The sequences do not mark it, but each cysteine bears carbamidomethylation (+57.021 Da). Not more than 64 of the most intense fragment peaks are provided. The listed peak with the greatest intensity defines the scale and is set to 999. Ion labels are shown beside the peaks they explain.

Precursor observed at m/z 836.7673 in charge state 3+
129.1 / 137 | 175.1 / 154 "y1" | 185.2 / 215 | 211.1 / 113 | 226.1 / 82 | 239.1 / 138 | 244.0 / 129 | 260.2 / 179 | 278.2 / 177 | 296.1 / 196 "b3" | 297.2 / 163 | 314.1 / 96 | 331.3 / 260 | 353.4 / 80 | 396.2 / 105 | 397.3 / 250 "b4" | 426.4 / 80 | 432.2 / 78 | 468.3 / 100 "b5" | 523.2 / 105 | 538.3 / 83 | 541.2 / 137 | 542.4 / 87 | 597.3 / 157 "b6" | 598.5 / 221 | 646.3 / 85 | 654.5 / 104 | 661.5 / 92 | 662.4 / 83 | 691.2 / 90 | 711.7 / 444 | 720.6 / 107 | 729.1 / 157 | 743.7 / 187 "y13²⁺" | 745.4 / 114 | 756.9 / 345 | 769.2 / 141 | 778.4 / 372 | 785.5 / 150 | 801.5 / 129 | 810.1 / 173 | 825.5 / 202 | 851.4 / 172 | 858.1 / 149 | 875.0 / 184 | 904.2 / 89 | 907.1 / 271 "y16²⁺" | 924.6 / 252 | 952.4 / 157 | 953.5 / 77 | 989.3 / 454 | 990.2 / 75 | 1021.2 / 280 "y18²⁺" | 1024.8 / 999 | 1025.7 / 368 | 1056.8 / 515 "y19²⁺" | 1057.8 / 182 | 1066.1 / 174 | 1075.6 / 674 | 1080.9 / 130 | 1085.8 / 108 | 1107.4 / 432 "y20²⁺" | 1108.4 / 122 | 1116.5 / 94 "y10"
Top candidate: ASHTAEVVLDNVRLPEDM(ox)ILGGR
Confidence: probable, 90%
Chemical formula: C106H178N32O36S
Calculated mass: 2507.2802 Da
Matched intensity: 21%
Source protein: Acyl-CoA dehydrogenase (MSMEG_0531, A0QPV4)
Residues: 211-233
Taxon: Mycolicibacterium smegmatis
Precursor neutral mass: 2507.280 Da
Order not shown by the fragments: A1-H3, V8-D10, N11-R13, L14-G22

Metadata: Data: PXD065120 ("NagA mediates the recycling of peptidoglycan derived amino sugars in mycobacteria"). The sample was sourced from Mycolicibacterium smegmatis. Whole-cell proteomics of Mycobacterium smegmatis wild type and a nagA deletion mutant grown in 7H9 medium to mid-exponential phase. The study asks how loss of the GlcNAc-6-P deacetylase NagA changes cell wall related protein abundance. Recorded for this sample: material: whole cells; medium: Middlebrook 7H9; time: mid-exponential phase (OD600 0.8); genotype: wild type. Proteins were proteolysed with trypsin. Mass spectrometer: Orbitrap Fusion. MS2 resolution: low (0.5 m/z tolerance).